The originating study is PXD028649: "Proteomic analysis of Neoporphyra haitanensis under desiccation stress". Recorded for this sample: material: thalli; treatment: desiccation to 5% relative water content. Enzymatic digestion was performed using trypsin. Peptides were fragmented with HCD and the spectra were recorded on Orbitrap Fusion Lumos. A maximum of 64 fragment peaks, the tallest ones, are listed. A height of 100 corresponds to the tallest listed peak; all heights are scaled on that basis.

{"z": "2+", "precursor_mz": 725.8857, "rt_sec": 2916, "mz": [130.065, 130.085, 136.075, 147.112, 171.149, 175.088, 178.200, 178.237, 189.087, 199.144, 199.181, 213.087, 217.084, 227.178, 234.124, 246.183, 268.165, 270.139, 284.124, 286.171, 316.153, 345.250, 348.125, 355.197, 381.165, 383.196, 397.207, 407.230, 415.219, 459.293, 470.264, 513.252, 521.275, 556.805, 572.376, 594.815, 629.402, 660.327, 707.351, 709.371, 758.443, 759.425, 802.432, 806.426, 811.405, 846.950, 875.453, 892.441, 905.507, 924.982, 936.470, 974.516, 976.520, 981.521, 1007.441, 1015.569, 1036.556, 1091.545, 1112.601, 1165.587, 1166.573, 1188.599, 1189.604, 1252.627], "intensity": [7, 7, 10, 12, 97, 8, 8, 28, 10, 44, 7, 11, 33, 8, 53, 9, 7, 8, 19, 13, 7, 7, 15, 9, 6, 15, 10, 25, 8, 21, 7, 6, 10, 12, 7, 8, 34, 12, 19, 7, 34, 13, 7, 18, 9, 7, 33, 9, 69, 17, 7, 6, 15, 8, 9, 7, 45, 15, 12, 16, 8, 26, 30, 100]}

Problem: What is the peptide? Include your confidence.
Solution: {"VVSEMFEGLNVVK": "near certain"}

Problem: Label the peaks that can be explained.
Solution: 1252.63 (y11+) | 171.15 (a2+) | 905.51 (y8+) | 1036.56 (y9+) | 199.14 (b2+) | 758.44 (y7+) | 629.40 (y6+) | 217.08 (SE internal) | 459.29 (y4+) | 1165.59 (y10+) | 348.13 (SEM internal) | 286.17 (b3+) | 147.11 (y1+) | 397.21 (b4-H2O+) | 189.09 (SE-CO internal) | 246.18 (y2+) | 415.22 (b4+) | 316.15 (VSE internal) | 345.25 (y3+) | 268.17 (b3-H2O+) | 130.09 (y1-NH3+) | 572.38 (y5+)

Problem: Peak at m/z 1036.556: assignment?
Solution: m/z 1036.556 is due to y9+, that is, the last 9 residues (MFEGLNVVK), charge 1+.

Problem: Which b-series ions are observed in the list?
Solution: b2, b3 and b4.

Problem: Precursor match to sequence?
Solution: Against the calculated m/z of 725.8842, the error is +2.1 ppm.

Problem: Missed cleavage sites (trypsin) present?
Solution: Zero missed sites.